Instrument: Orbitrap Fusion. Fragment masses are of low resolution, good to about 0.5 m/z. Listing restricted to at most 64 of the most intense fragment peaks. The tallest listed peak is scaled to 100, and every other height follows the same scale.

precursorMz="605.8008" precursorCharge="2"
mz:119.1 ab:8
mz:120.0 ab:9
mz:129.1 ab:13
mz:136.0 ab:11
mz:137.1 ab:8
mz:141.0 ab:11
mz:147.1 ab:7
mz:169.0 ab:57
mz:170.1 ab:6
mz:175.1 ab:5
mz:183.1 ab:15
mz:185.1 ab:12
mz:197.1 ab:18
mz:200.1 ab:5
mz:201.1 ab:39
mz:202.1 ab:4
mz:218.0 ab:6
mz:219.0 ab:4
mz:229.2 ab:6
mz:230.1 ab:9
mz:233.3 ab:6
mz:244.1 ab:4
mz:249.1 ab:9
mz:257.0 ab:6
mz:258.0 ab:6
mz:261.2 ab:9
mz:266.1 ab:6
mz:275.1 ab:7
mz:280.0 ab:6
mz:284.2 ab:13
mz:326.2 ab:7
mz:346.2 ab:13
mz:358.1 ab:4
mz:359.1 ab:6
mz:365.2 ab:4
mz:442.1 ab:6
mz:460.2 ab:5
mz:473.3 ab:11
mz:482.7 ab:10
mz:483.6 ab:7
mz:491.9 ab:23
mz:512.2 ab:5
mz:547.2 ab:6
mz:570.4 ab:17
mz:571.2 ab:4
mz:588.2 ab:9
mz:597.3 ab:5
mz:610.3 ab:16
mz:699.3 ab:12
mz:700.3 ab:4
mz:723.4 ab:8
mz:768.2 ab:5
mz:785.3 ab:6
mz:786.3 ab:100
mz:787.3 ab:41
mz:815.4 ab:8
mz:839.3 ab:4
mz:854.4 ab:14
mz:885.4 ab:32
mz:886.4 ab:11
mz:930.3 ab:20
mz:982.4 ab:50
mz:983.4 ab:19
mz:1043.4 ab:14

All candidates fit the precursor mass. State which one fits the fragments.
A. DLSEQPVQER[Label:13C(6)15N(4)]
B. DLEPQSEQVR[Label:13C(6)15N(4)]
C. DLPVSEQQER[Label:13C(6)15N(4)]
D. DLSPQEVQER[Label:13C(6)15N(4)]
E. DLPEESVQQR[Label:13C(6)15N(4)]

Answer: C

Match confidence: 99%
Peak labels:
y1	185.1
y3	442.1
y4	570.4
y5	699.3
y6	786.3
y7	885.4
y8	982.4
y8^2	491.9
b2	229.2
b3	326.2
b5	512.2
a2	201.1
y4 13C	571.2
y5 13C	700.3
y6 13C	787.3
y7 13C	886.4
y8 13C	983.4